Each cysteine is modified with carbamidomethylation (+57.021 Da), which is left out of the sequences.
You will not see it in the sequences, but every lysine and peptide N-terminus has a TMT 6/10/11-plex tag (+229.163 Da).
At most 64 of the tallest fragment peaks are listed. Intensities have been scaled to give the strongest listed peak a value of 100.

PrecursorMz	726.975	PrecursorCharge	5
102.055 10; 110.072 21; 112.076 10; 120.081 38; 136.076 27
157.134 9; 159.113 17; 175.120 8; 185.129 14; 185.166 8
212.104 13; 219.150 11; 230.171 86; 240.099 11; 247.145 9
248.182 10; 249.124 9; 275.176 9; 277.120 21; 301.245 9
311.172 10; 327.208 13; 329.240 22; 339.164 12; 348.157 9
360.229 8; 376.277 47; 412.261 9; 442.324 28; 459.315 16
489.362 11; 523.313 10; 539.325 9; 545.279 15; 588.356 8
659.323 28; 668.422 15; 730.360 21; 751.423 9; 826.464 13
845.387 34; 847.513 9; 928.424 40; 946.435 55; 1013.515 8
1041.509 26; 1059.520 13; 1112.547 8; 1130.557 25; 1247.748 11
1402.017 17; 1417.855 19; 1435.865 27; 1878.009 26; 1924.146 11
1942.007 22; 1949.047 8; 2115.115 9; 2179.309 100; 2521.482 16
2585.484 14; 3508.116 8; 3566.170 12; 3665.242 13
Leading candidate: AEDNADTLALVFEAPNQEKVSDYEM(+15.99)K
Est. probability: 90%
Modifications: oxidation on M25
Monoisotopic mass: 3629.8379 Da
Taxon: Homo sapiens
Neutral mass: 3629.839 Da
Peaks accounted for:
- 102.055: Imm-E
- 120.081: Imm-F
- 136.076: Imm-Y
- 230.171: tag ion
- 348.157: int FEA
- 360.229: int LVF
- 376.277: y1
- 459.315: y2-CH4SO
- 523.313: y2
- 545.279: b3
- 588.356: y3-CH4SO
- 659.323: b4
- 730.360: b5
- 751.423: y4-CH4SO
- 826.464: int PNQEK
- 845.387: b6
- 928.424: b7-H2O
- 946.435: b7
- 1041.509: b8-H2O
- 1059.520: b8
- 1112.547: b9-H2O
- 1130.557: b9
- 1878.009: y12-CH4SO
- 1942.007: y12
- 1949.047: y13-CH4SO

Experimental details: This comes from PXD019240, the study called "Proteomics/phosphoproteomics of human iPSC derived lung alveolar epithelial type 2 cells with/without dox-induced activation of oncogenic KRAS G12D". This sample is of Homo sapiens origin. The sample: strain: iPSC line with NKX2-1 GFP and SFTPC tdTomato reporters; material: iPSC-derived alveolar epithelial type 2 cells; genotype: doxycycline-inducible KRAS G12D in AAVS1; extract: whole proteome; tmt mix: doxycycline vs vehicle. Proteins were digested with trypsin. Source instrument: Q Exactive HF-X. Charge deconvolution was applied to those fragments whose charge was readable.